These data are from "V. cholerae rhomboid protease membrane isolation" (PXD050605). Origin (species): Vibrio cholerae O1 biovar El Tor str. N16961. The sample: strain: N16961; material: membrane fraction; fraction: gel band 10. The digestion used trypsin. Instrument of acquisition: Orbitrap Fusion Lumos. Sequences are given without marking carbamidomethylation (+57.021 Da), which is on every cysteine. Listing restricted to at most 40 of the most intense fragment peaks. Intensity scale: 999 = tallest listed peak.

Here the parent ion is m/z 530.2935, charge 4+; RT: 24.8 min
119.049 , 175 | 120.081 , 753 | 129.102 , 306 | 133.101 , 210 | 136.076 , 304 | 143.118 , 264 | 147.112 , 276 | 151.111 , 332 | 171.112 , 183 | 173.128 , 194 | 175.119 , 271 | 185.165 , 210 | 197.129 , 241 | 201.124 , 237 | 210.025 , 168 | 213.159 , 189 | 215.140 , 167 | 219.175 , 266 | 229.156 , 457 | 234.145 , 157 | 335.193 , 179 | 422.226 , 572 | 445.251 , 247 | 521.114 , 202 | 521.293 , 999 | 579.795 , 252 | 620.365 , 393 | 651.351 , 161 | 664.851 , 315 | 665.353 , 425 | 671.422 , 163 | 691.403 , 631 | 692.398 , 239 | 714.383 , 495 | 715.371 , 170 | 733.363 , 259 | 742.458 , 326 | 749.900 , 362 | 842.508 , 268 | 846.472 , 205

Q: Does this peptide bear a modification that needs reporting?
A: Yep: oxidation on M9.

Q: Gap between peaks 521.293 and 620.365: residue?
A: Gap: 99.072 | Match: valine (V) | Residue mass: 99.068

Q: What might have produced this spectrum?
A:
1. KKDELPSVM(+15.99)GGLGVAVVSTSK | high, 99%

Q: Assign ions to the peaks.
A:
ion	m/z
b2^2	129.102
GL-28 internal	143.118
y1	147.112
GL internal	171.112
y2	234.145
y3	335.193
y4	422.226
y5	521.293
b11^2	579.795
y6	620.365
b13^2	664.851
b13^2 13C	665.353
y7	691.403
b14^2	714.383
b15^2	749.900